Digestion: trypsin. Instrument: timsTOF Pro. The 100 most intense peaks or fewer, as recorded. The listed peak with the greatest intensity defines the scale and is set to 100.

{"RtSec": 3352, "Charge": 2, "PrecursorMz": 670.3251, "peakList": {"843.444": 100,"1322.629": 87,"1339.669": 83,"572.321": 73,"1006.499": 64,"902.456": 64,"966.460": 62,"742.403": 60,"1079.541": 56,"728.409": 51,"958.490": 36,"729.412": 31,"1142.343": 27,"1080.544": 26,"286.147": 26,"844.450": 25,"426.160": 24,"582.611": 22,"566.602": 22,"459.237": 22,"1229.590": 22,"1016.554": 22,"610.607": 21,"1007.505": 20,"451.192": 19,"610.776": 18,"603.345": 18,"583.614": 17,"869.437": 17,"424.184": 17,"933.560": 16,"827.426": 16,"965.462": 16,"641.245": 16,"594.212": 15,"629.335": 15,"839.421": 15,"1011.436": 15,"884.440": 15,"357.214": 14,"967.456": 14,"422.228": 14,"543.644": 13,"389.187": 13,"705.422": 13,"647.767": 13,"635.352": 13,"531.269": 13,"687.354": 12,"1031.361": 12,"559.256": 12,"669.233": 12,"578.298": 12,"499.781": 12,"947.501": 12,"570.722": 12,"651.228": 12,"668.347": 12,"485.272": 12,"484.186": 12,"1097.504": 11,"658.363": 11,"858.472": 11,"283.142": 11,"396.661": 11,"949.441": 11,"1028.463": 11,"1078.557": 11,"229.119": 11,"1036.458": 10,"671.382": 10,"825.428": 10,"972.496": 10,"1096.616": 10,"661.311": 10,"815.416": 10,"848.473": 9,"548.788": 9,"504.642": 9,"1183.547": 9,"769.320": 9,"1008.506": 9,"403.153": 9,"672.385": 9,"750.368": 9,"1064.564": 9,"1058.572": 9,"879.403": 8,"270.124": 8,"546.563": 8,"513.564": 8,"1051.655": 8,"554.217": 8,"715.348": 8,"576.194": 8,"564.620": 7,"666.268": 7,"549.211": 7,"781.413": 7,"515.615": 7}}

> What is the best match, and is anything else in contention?
1) EGFYDGVIFHR, probability 99%

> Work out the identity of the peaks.
459.237 y3
572.321 y4
728.409 y6
843.444 y7
422.228 y7++
1006.499 y8
1028.463 b9
825.428 y7-H2O
594.212 b5-H2O
651.228 b6-H2O
661.311 precursor-H2O++
426.160 FYD internal
729.412 y6 isotope
844.450 y7 isotope
1007.505 y8 isotope
1008.506 y8 2nd isotope

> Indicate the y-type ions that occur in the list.
y3, y4, y6, y7 and y8.

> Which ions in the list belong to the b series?
b9.

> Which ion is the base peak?
m/z 843.444 is y7: the last 7 residues (DGVIFHR), charge 1+.